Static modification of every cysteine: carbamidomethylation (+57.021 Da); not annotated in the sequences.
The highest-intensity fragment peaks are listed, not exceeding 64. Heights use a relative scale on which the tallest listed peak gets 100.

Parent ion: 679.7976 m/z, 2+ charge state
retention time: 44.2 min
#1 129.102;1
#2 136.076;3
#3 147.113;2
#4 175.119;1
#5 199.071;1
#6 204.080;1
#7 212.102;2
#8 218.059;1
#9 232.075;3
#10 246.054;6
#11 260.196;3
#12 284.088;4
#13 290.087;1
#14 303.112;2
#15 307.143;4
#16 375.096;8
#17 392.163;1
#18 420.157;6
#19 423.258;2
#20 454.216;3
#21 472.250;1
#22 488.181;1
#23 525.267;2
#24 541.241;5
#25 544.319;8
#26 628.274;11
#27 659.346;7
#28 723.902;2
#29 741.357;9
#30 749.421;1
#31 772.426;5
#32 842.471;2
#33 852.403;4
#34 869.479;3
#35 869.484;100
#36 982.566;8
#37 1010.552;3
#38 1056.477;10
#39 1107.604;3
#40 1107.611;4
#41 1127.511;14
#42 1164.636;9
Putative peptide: ACAWEISSFCK, 99%
Modified residues: only the fixed ones; Calculated mass: 1357.5795 Da; Error: +0.8 ppm; Matched intensity: 24%; Bonds covered: 8 of 10; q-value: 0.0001; Precursor neutral mass: 1357.581 Da; Order not fixed by the main ion series: A1-C2, W4-E5
Marked peaks: [(147.113, "y1"), (307.143, "y2"), (454.216, "y3"), (541.241, "y4"), (628.274, "y5"), (741.357, "y6"), (1056.477, "y8"), (1127.511, "y9"), (232.075, "b2"), (303.112, "b3"), (129.102, "y1-H2O"), (204.080, "a2")]

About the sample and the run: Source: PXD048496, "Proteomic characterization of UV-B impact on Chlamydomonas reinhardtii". The sample comes from Chlamydomonas reinhardtii. Recorded for this sample: material: cells, membrane-enriched pellet; treatment: control (UV-B blocked); time: 16 h; medium: High Salt Medium. Protease: trypsin. Instrument used: Q Exactive HF.